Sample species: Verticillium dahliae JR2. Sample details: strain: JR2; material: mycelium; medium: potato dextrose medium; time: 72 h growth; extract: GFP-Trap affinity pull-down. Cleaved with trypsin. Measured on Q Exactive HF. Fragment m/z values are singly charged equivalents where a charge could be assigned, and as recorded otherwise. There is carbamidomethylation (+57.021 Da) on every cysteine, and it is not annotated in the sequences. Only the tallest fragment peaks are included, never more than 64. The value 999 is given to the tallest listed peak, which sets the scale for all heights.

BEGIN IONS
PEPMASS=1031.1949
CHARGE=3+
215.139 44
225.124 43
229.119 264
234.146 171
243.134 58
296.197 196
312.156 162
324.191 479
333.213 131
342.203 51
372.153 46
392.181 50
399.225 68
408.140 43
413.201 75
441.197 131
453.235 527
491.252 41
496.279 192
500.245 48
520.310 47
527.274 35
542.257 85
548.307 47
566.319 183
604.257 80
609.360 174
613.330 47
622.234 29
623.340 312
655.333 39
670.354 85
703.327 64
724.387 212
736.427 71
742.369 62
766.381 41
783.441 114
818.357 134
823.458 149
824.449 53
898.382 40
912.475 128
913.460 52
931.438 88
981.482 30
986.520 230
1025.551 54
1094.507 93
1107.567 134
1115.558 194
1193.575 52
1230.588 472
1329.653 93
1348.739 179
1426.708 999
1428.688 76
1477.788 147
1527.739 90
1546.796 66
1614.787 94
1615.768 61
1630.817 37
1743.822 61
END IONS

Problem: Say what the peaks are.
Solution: y2 +SK at 234.146, y3 +V at 333.213, y4 +Y at 496.279, y5 +L at 609.360, y6 +D at 724.387, y7 +V at 823.458, y8 +Y at 986.520, y9 +E at 1115.558, y10 +D at 1230.588, y11 +V at 1329.653, y12 +P at 1426.708, y14 +ST at 1614.787, y15 +E at 1743.822, b2 +[Gln->pyro-Glu]-QL at 225.124, b3 +V at 324.191, b4 +E at 453.235, b5 +L at 566.319, b6 +G at 623.340, b7 +L at 736.427, b10 +DQQ at 1107.567, b12 +KL at 1348.739, b13 +E at 1477.788, b5-H2O at 548.307, b14-H2O at 1546.796, a3 at 296.197, internal EL-CO at 215.139, internal VE at 229.119, internal EL at 243.134, internal PVD at 312.156, internal LVE at 342.203, internal DQQ at 372.153, internal EYV at 392.181, internal VELG at 399.225, internal DEY at 408.140, internal TPVD at 413.201, internal PVDE at 441.197, internal YVDL at 491.252, internal DQQK at 500.245, internal PVDEY at 604.257, internal PVDEYV at 703.327

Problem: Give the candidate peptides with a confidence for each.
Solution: [Gln->pyro-Glu]-QLVELGLDQQKLESTPVDEYVDLYVSK
Estimated confidence: 0.99

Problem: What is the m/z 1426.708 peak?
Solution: Peak m/z 1426.708 -> y12: the last 12 residues (PVDEYVDLYVSK), charge 1+.

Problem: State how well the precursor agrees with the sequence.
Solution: Error in ppm: -0.6 (calculated m/z 1031.1956).